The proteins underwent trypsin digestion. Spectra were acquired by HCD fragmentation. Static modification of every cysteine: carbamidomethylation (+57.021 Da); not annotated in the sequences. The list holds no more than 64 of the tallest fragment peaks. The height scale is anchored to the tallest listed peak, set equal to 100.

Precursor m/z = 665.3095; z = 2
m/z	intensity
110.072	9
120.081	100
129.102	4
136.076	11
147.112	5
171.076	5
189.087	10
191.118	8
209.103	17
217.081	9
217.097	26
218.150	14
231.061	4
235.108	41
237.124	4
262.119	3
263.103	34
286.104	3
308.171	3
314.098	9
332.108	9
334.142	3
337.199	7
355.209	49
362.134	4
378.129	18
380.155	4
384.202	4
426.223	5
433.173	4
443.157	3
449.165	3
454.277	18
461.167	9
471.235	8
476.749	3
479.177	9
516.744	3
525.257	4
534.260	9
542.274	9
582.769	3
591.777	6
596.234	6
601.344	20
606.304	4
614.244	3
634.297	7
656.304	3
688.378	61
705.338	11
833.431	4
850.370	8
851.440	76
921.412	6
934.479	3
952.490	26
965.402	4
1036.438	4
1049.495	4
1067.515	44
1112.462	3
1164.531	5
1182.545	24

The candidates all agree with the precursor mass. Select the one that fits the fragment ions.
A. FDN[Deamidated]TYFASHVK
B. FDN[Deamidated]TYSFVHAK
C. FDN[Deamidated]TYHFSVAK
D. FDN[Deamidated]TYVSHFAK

Select B (FDN[Deamidated]TYSFVHAK). The matched b and y ions number 13 for A, 18 for B, 15 for C and 16 for D.

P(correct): 99%
Assigned peaks: 110.072 -> Imm-H | 120.081 -> Imm-F | 129.102 -> y1-H2O | 136.076 -> Imm-Y | 147.112 -> y1 | 189.087 -> internal N[Deamidated]T-CO | 209.103 -> internal HA | 217.081 -> internal N[Deamidated]T | 218.150 -> y2 | 231.061 -> internal DN[Deamidated] | 235.108 -> a2 | 263.103 -> b2 | 308.171 -> internal VHA | 314.098 -> internal DN[Deamidated]T-H2O | 332.108 -> internal DN[Deamidated]T | 337.199 -> y3-H2O | 355.209 -> y3 | 378.129 -> b3 | 384.202 -> internal FVH | 426.223 -> y7^2 | 454.277 -> y4 | 461.167 -> b4-H2O | 471.235 -> internal SFVH | 476.749 -> y8^2 | 479.177 -> b4 | 525.257 -> y9-H2O^2 | 534.260 -> y9^2 | 582.769 -> y10-H2O^2 | 591.777 -> y10^2 | 601.344 -> y5 | 656.304 -> parent-H2O^2 | 688.378 -> y6 | 833.431 -> y7-H2O | 851.440 -> y7 | 934.479 -> y8-H2O | 952.490 -> y8 | 1049.495 -> y9-H2O | 1067.515 -> y9 | 1112.462 -> b9 | 1164.531 -> y10-H2O | 1182.545 -> y10